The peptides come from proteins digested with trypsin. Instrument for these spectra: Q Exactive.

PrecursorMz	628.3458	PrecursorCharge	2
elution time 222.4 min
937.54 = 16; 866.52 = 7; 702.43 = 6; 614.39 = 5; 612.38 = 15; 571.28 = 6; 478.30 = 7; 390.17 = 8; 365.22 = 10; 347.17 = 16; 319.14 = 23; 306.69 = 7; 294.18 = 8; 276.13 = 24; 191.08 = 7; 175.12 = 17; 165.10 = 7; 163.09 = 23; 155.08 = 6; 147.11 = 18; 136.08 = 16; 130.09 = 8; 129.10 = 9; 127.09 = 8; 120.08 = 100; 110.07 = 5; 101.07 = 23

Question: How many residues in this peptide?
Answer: Residue count: 10.

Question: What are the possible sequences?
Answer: (carb)-FQAFQLLAFK - strong

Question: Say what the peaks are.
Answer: 101.07 immonium Q; 120.08 immonium F; 129.10 y1-H2O; 130.09 y1-NH3; 147.11 y1; 163.09 a1; 191.08 b1; 276.13 int. FQ; 294.18 y2; 319.14 b2; 347.17 int. QAF; 365.22 y3; 390.17 b3; 478.30 y4; 866.52 y7; 937.54 y8

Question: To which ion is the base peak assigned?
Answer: The peak at m/z 120.08 is immonium F: the immonium ion of phenylalanine.

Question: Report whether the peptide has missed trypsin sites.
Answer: No.

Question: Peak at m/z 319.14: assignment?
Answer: Peak m/z 319.14 -> b2: the first 2 residues (FQ), charge 1+.